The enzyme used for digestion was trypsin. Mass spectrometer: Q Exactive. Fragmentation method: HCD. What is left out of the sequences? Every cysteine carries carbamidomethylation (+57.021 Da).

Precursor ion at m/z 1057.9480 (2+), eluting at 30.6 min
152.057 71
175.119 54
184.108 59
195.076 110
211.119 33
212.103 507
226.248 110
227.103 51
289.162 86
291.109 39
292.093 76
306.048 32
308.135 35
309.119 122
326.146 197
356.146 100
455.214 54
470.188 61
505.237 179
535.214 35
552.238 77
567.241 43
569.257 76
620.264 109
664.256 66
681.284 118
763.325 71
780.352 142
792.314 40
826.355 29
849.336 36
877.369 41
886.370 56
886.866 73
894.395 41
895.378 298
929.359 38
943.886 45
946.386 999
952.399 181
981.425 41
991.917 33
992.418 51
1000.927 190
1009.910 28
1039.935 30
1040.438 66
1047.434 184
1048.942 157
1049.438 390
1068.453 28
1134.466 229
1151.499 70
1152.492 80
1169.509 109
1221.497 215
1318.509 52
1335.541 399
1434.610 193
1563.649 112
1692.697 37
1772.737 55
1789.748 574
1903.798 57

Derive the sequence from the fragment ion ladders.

The neutral mass is 2113.881 Da for the 2+ precursor at m/z 1057.9480.

Start at 19.018 (water plus a proton) and follow the y series from the C-terminus:
y1 175.119: +156.101 = R
y2 289.162: +114.043 = N
y4 505.237: +216.075 = possibly D + T, or E + S (order not shown)
y5 620.264: +115.027 = D
y7 792.314: +172.050 = possibly D + G (order not shown)
y8 849.336: +57.022 = G
y9 946.386: +97.050 = P
y10 1047.434: +101.048 = T
y11 1134.466: +87.032 = S
y12 1221.497: +87.031 = S
y13 1335.541: +114.044 = N
y14 1434.610: +99.069 = V
y15 1563.649: +129.039 = E
y16 1692.697: +129.048 = E
y17 1789.748: +97.051 = P
y18 1903.798: +114.050 = N
The gap from the last y ion to the whole peptide (MH+) is 211.09, which corresponds to possibly N + P (order not shown)

From the N-terminus, the b series, with one proton (1.007) as its origin:
b2 212.103: +211.096 = possibly N + P (order not shown)
b3 326.146: +114.043 = N
b5 552.238: +226.092 = possibly E + P (order not shown)
b6 681.284: +129.046 = E
b7 780.352: +99.068 = V
b8 894.395: +114.043 = N
b9 981.425: +87.030 = S
b10 1068.453: +87.028 = S
b11 1169.509: +101.056 = T

Result: [gap 211.096]NPEEVNSSTPG[gap 172.050]D[gap 216.075]NR, incomplete where a mass is shown.

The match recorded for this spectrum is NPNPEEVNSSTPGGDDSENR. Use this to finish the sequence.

NP weighs 211.096, for the gap of 211.096.
GD weighs 172.048, for the gap of 172.050.
SE weighs 216.075, for the gap of 216.075.
Peptide mass: 2113.878 Da (calculated).

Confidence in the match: 99%
What each peak is: y1 175.12; y2 289.16; y4 505.24; y5 620.26; y7 792.31; y8 849.34; y9 946.39; y10 1047.43; y11 1134.47; y12 1221.50; y13 1335.54; y14 1434.61; y15 1563.65; y16 1692.70; y17 1789.75; y17 2+ 895.38; y18 1903.80; y18 2+ 952.40; y19 2+ 1000.93; b2 212.10; b3 326.15; b5 552.24; b6 681.28; b7 780.35; b8 894.40; b9 981.43; b10 1068.45; b11 1169.51; y9-NH3 929.36; y13-NH3 1318.51; y17-NH3 1772.74; y17-H2O 2+ 886.37; y17-NH3 2+ 886.87; y18-NH3 2+ 943.89; y19-H2O 2+ 991.92; y19-NH3 2+ 992.42; b2-NH3 195.08; b3-H2O 308.14; b3-NH3 309.12; b5-NH3 535.21; b6-NH3 664.26; b7-NH3 763.33; b8-NH3 877.37; b11-H2O 1151.50; a2 184.11; parent-H2O 2+ 1048.94; parent-NH3 2+ 1049.44; PE internal 227.10; PEE internal 356.15; PEEV internal 455.21; NPEE internal 470.19; PNPEE internal 567.24; PEEVN internal 569.26; b11-H2O iso1 1152.49